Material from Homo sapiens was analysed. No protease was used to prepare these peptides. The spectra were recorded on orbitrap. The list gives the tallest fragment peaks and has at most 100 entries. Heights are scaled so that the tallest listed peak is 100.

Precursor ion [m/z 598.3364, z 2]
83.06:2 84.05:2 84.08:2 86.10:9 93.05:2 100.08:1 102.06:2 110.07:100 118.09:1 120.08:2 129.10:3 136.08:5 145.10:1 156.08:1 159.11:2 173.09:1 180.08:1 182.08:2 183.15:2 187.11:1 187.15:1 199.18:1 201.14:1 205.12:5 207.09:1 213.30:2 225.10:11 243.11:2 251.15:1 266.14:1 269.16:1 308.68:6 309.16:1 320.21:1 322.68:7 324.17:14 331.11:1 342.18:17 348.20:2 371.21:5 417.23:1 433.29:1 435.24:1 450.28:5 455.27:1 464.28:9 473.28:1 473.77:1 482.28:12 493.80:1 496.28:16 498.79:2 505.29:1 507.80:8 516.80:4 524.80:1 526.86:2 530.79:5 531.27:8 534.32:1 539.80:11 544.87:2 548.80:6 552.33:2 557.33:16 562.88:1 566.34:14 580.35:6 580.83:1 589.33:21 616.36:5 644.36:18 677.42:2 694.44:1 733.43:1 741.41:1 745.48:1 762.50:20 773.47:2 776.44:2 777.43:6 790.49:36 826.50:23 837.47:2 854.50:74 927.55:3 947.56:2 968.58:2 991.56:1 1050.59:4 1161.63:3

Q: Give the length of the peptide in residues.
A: 10 residues.

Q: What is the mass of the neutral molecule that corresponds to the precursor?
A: Evaluating 2 × (m/z − 1.00728) gives 1194.658 Da.

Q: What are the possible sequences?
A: RLM[+15.9949]NLPLHSV (confidence 99%)

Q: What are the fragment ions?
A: immonium L/I (86.10) | y1-H2O+ (100.08) | immonium H (110.07) | y1+ (118.09) | y2-H2O+ (187.11) | y2+ (205.12) | internal-HS-H2O (207.09) | internal-HS (225.10) | internal-LH (251.15) | b5++ (322.68) | y3-H2O+ (324.17) | y3+ (342.18) | internal-PLH (348.20) | b6++ (371.21) | b3+ (417.23) | internal-PLHS (435.24) | y4+ (455.27) | b8++ (496.28) | b9-H2O++ (530.79) | b4+ (531.27) | b9++ (539.80) | prec-CH4SO++ (566.34) | prec-H2O++ (589.33) | a5+ (616.36) | b5+ (644.36) | b6-CH4SO+ (677.42) | b6+ (741.41) | b7-CH4SO+ (790.49) | a7+ (826.50) | b7-NH3+ (837.47) | b7+ (854.50) | b8-CH4SO+ (927.55) | b8+ (991.56)

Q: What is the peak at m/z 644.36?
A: The ion b5+ accounts for m/z 644.36: the first 5 residues (RLMNL), charge 1+.

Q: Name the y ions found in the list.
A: y1, y2, y3 and y4.

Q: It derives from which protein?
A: Protein Niban 1 (NIBAN1, Q9BZQ8), residues 395 to 404.

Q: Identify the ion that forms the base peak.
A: m/z 110.07 is immonium H: the immonium ion of histidine.